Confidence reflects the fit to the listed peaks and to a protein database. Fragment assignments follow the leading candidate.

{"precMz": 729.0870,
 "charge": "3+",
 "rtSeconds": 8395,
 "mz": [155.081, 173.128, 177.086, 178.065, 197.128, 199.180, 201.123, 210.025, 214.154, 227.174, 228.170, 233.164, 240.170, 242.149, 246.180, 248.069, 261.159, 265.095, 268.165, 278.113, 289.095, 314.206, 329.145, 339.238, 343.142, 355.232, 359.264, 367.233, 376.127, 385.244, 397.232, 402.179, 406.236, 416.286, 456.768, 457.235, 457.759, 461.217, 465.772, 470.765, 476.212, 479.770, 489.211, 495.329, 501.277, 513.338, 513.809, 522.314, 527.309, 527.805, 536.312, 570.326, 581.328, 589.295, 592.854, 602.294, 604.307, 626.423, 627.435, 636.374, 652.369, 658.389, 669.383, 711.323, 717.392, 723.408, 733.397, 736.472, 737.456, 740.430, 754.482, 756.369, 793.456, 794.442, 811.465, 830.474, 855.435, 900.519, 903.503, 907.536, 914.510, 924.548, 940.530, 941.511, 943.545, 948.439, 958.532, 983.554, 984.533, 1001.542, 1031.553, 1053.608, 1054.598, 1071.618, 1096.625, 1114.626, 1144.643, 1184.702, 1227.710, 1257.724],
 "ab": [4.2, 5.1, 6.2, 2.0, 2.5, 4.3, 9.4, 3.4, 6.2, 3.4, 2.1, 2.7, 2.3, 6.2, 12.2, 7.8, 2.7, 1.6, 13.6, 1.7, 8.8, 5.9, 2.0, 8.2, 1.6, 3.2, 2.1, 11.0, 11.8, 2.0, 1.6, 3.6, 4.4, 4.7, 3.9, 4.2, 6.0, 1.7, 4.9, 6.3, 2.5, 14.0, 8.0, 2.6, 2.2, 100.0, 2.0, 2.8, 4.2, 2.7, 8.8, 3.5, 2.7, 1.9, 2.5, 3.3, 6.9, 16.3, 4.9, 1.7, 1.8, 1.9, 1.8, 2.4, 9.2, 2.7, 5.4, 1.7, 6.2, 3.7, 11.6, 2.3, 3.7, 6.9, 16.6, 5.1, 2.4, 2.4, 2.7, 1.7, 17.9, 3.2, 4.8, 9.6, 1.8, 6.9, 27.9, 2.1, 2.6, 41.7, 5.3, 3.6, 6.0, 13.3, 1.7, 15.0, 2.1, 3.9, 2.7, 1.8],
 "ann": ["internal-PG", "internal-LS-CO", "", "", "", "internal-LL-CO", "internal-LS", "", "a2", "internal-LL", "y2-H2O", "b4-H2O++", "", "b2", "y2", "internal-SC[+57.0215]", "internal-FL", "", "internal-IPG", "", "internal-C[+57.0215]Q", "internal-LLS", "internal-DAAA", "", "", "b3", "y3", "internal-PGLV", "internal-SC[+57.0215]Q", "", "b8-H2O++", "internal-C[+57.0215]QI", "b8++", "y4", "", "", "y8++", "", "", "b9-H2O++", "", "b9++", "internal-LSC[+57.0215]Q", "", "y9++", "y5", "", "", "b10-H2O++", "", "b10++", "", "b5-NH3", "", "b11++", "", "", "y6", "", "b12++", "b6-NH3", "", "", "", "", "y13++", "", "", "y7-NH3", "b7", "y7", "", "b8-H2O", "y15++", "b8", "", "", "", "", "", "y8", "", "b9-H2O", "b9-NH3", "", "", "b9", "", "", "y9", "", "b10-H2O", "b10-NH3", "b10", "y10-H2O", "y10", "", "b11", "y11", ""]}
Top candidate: QLLKDAAAFLLSC[+57.0215]QIPGLVK - 99%
PTMs: carbamidomethylation on C13 | Calculated monoisotopic mass: 2184.2340 Da | Mass error: +2.3 ppm | Intensity explained: 78% | Stretches of unproven order: Q1-L2, K4-D5, V19-K20

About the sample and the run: Species in the dataset: Homo sapiens and Mus musculus. Digestion: trypsin. Recorded on Q Exactive.